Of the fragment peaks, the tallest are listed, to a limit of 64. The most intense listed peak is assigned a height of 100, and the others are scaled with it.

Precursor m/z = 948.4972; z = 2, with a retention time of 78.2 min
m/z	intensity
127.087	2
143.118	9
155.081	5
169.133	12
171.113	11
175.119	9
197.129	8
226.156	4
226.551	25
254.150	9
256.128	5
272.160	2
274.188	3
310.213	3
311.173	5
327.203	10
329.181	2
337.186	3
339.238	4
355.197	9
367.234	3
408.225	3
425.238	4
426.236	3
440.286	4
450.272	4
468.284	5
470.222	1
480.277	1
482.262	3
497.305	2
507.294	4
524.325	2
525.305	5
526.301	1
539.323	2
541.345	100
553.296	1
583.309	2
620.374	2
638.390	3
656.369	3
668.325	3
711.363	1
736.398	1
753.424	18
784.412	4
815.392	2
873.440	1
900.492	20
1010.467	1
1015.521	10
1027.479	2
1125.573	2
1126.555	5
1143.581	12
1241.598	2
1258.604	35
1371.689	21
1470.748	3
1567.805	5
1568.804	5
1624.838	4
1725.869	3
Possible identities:
#1 AVTGPVIDQDFPDPGLVR (0.99)
PTMs: none; Molecular formula: C85H134N22O27; Matched intensity: 83%; From protein: Arabinanase/levansucrase/invertase (FOMPIDRAFT_160667, S8EER9); Residues: 27-44
Assignments: internal GP-CO = 127.087; a(2) = 143.118; internal GP = 155.081; internal PV-CO = 169.133; b(2) = 171.113; y(1) = 175.119; internal PV = 197.129; b(3)-H2O = 254.150; internal TGP = 256.128; b(3) = 272.160; y(2) = 274.188; internal PVI = 310.213; b(4)-H2O = 311.173; b(4) = 329.181; internal VTGP = 355.197; internal GPVI = 367.234; b(5)-H2O = 408.225; internal PVID = 425.238; b(5) = 426.236; a(6) = 497.305; b(6)-H2O = 507.294; y(5)-NH3 = 524.325; b(6) = 525.305; y(5) = 541.345; internal PVIDQ = 553.296; b(7)-H2O = 620.374; b(7) = 638.390; y(6) = 656.369; internal PVIDQD = 668.325; y(7)-NH3 = 736.398; b(8) = 753.424; y(14)^2 = 784.412; y(8) = 900.492; y(9) = 1015.521; b(11)-H2O = 1125.573; b(11)-NH3 = 1126.555; b(11) = 1143.581; y(11)-NH3 = 1241.598; y(11) = 1258.604; y(12) = 1371.689; y(13) = 1470.748; y(14) = 1567.805; y(14)+i = 1568.804; y(15) = 1624.838; y(16) = 1725.869

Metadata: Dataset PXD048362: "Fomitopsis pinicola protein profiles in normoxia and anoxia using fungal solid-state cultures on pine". Taxonomy: Fomitopsis pinicola. Proteolytic enzyme: trypsin. Measured on Orbitrap Exploris 480.